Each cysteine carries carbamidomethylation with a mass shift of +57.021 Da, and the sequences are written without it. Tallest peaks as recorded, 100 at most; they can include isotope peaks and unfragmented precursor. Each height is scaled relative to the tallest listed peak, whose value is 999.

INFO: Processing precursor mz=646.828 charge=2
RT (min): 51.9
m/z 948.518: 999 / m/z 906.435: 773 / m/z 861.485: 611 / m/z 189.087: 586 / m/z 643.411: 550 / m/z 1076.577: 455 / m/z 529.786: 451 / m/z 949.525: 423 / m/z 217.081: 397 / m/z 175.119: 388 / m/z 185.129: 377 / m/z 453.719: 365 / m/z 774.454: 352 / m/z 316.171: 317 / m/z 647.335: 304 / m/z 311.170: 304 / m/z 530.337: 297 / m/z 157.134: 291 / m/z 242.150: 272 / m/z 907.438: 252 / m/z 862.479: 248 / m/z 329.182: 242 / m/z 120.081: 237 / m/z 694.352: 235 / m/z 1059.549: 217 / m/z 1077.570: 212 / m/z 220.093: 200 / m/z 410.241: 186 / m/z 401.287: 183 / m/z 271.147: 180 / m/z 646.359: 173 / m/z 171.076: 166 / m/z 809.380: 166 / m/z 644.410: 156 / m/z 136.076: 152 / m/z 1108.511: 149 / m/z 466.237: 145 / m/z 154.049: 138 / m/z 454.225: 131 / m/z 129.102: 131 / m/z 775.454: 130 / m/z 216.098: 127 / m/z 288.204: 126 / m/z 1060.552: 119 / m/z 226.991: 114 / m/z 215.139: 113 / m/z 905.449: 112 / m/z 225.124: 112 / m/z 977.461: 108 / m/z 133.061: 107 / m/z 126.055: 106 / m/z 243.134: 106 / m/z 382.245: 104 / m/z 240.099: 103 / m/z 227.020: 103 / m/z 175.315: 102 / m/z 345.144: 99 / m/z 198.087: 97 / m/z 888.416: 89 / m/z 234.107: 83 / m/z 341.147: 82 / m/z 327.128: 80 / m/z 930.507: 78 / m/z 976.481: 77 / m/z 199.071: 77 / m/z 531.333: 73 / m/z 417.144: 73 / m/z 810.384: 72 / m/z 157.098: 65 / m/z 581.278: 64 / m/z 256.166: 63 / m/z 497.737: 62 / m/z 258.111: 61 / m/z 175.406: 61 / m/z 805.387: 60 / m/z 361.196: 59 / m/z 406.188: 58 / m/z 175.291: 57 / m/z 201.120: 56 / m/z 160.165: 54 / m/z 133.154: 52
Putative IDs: {"SEQSSMLELLR": 0.99}
Elemental formula: C53H93N15O20S
Taxon: Homo sapiens
Observed mass: 1291.641 Da
Labelled peaks: [(175.12, "y1"), (189.09, "a2"), (198.09, "int(QS-18)"), (199.07, "b2-18"), (215.14, "int(LE-28)"), (216.10, "int(QS)"), (217.08, "b2"), (225.12, "int(LE-18)"), (243.13, "int(LE)"), (288.20, "y2"), (327.13, "b3-18"), (345.14, "b3"), (401.29, "y3"), (529.79, "y9-18^2+"), (530.34, "y4"), (643.41, "y5"), (644.41, "y5 13C"), (774.45, "y6"), (775.45, "y6 13C"), (861.49, "y7"), (930.51, "y8-18"), (948.52, "y8"), (949.53, "y8 13C"), (1059.55, "y9-17"), (1060.55, "y9-17 13C"), (1076.58, "y9")]

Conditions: Taxon: Homo sapiens. Digested with trypsin. Spectra were recorded on Orbitrap Exploris 480 using HCD fragmentation.